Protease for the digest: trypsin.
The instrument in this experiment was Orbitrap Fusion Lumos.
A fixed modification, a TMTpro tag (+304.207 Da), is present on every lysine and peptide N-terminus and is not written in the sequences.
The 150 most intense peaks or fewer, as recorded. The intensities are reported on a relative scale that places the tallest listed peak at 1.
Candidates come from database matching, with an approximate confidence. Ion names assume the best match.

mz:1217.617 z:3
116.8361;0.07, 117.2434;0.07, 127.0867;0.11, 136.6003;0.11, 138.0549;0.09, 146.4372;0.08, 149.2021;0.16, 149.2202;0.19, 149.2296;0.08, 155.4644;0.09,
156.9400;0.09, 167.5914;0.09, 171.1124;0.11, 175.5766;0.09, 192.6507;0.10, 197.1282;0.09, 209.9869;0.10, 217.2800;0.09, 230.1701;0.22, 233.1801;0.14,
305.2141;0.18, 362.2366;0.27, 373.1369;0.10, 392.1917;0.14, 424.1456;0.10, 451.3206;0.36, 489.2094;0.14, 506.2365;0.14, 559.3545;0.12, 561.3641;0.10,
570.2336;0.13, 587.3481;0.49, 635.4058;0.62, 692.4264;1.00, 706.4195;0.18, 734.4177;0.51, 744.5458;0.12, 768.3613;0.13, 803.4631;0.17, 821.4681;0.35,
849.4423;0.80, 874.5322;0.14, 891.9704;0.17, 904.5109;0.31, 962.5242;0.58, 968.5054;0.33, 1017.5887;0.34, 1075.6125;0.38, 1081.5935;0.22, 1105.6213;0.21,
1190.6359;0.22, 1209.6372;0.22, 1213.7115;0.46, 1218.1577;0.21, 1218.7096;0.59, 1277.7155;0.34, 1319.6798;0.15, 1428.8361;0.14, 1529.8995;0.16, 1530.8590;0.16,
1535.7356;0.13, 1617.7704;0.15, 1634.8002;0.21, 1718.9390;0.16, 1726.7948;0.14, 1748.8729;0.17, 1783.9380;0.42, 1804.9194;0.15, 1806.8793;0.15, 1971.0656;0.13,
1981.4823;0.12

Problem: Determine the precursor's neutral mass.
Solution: The expression (m/z − 1.00728) × 3 evaluates to 3649.829 Da.

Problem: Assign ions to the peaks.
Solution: 451.3206 is y(1) +K; 635.4058 is y(3) +PS; 692.4264 is y(4) +G; 821.4681 is y(5) +E; 968.5054 is y(6) +M(ox); 1081.5935 is y(7) +L; 1277.7155 is y(9) +PV; 362.2366 is b(1) +G; 587.3481 is b(3) +PQ; 734.4177 is b(4) +F; 849.4423 is b(5) +D; 962.5242 is b(6) +L; 1075.6125 is b(7) +I; 1190.6359 is b(8) +D; 1319.6798 is b(9) +E; 1634.8002 is b(12) +SNN; 1804.9194 is b(14) +IG; 803.4631 is y(5)-H2O; 904.5109 is y(6)-CH4SO; 1017.5887 is y(7)-CH4SO; 1213.7115 is y(9)-CH4SO; 1617.7704 is b(12)-NH3; 559.3545 is a(3); 706.4195 is a(4); 171.1124 is internal IG; 197.1282 is internal PV; 570.2336 is internal PPM(ox)NN; 305.2141 is tag ion

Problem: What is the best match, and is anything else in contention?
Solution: GPQFDLIDESNNIGPPM(ox)NNPVLM(ox)EGPSK 99%

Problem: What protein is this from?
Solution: Serglycin (Srgn, P13609), residues 52 to 79.

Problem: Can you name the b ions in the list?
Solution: b1, b3, b4, b5, b6, b7, b8, b9, b12 and b14.